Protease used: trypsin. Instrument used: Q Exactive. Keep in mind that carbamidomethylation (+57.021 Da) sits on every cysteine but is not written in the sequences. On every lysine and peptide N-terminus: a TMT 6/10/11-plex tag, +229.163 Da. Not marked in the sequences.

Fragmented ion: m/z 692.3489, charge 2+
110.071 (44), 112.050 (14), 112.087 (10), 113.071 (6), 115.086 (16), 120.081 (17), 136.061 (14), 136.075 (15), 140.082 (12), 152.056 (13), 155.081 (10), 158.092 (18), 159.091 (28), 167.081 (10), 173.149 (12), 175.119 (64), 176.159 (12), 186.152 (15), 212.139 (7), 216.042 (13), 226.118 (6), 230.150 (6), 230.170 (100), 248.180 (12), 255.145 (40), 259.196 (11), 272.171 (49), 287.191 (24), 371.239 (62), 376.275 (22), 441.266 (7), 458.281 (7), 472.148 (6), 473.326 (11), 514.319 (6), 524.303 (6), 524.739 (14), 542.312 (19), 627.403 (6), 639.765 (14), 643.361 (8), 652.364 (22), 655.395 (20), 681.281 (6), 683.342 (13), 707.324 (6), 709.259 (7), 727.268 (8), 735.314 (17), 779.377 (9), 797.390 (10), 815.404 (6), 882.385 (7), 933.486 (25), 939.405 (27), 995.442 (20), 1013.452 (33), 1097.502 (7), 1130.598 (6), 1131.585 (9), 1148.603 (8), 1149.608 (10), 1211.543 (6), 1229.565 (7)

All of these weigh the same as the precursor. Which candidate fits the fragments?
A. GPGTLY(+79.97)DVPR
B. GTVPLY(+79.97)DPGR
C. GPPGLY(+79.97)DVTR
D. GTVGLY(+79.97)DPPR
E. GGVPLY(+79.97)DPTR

Selected: A, GPGTLY(+79.97)DVPR. b and y ions with a match: 9 for A, 3 for B, 3 for C, 5 for D and 3 for E.

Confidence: confident, 99%
Interpreted peaks: y1 175.119; y2 272.171; y3 371.239; y9 1097.502; b1 287.191; b3 441.266; b4 542.312; b5 655.395; b7 1013.452; y1-NH3 158.092; y2-NH3 255.145; b4-H2O 524.303; b7-H2O 995.442; a1 259.196; a4 514.319; a5 627.403; p-H3PO4^2 643.361; p-H2O^2 683.342; internal LY(+79.97)D 472.148; internal PGTLY(+79.97)D 727.268; Imm-R-NH3 112.087; Imm-Y 136.075; Imm-Y(ph) 216.042; tag ion 230.170